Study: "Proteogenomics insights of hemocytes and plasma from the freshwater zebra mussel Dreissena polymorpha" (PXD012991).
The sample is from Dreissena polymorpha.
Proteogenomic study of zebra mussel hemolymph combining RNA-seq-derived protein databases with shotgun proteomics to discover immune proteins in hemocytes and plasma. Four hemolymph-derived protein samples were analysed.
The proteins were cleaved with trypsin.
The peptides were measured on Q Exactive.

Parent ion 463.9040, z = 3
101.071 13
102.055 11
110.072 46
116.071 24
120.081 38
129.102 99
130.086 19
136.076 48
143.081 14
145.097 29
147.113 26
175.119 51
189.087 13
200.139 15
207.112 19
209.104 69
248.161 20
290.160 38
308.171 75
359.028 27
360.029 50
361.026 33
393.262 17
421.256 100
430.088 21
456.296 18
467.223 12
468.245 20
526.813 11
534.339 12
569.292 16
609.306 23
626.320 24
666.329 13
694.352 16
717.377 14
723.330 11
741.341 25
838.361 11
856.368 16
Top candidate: TANIVC[Carbamidomethyl]LRN[Deamidated]GDR (less likely) / TAN[Deamidated]IVC[Carbamidomethyl]LRNGDR (less likely)
Neutral mass: 1388.690 Da
Assigned peaks, taking the likeliest candidate: 145.097: a2, 175.119: y1, 609.306: y10(2+)